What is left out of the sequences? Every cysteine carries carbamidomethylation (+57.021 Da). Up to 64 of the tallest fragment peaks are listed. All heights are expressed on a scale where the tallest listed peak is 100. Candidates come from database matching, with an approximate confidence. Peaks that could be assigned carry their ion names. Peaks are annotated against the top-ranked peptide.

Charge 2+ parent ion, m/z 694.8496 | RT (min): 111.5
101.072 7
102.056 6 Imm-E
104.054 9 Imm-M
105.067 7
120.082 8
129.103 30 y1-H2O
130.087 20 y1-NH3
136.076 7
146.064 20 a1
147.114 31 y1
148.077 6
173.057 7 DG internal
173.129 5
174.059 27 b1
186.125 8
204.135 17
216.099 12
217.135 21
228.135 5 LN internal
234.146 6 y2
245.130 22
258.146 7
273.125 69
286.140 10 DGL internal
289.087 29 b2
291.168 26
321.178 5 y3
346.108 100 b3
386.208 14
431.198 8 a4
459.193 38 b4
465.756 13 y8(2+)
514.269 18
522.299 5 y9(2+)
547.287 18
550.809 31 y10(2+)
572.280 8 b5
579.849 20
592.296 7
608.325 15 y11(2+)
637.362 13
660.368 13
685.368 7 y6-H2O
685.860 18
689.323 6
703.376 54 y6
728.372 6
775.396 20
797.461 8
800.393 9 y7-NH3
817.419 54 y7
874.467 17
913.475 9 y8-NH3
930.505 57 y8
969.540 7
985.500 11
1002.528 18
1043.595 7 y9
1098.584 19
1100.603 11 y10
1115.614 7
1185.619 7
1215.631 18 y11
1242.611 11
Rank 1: (+42.01)-MDGLLNPRESSK
Conf.: very strong
Modifications: acetylation on the N-terminus | Share of listed intensity explained: 58% | Bond coverage: 9 of 11 | Protein match: Queuosine 5'-phosphate N-glycosylase/hydrolase (QNG1, Q5T6V5) | Position in protein: 1-12 | Protein's organism: Homo sapiens

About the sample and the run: The specimen is from Homo sapiens. Experimental condition: method: Q Exactive, LC-MS/MS. The enzyme used for digestion was trypsin. Fragmentation was carried out by HCD.